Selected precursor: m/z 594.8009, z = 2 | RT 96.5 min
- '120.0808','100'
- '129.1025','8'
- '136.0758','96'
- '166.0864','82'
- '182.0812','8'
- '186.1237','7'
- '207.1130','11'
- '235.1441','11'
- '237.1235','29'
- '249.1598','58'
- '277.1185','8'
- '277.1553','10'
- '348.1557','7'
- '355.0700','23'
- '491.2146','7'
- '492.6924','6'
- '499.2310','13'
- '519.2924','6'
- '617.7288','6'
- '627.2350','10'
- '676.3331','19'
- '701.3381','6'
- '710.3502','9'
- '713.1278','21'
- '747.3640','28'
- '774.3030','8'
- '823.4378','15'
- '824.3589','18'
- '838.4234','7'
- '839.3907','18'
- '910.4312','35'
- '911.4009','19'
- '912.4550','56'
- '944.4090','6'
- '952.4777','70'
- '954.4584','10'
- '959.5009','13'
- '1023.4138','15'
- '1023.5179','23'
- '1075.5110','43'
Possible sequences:
1. IYGKDVFEAF, 99%
Chemical formula: C58H81N11O16
Monoisotopic mass: 1187.5863 Da
Backbone bonds with an ion: 5 of 9
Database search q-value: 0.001
Observed mass: 1187.587 Da
Stretches of unproven order: G3-F7
What each peak is: 120.0808 [F immonium]; 136.0758 [Y immonium]; 166.0864 [y1]; 952.4777 [b8]; 249.1598 [a2]; 912.4550 [y8]; 1075.5110 [y9]; 237.1235 [y2]; 1023.5179 [b9]; 823.4378 [b7]; 277.1553 [b2]; 277.1185 [internal FE]; 491.2146 [internal DVFE]; 186.1237 [internal GK]; 348.1557 [y3-H2O]

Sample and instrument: This sample is of Homo sapiens origin. Sample details: material: primary tumor tissue (large intestine); clinical group: colorectal adenocarcinoma; extract: HLA class I peptides (W6/32 immunoprecipitation). Data were acquired on peptides that had not been treated with a protease. The experiment used Orbitrap Ascend as its mass spectrometer.